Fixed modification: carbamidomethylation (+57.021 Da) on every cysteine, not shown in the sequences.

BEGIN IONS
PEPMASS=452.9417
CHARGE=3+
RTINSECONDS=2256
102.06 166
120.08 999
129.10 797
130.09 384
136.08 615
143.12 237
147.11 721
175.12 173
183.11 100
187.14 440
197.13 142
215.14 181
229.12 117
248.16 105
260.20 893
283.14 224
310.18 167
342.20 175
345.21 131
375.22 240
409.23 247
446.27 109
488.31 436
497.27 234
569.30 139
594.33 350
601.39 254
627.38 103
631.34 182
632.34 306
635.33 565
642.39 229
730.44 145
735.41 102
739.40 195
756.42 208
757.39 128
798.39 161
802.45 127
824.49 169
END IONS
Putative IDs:
  KKELQEIIDIK [very high]
Mods: none
Calculated mass: 1355.8024 Da
Mass error: +0.6 ppm
Explained intensity: 41%
Bonds covered: 7 of 10
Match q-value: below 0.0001
Protein: Transcription elongation factor GreA (greA, A0A0B7GV08)
Position in protein: 749-759
Order taken from the database: E3-Q5
Peaks accounted for:
y1	147.11
y2	260.20
y3	375.22
y4	488.31
y5	601.39
y6	730.44
b2^2	129.10
b5	627.38
b6	756.42
y1-NH3	130.09
b6-NH3	739.40
int. IID	342.20
immonium E	102.06

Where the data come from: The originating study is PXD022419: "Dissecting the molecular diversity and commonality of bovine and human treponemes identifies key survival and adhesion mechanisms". Sample conditions: organism: Treponema phagedenis; material: cell pellet. The digesting enzyme was trypsin. Analysis was carried out on Q Exactive.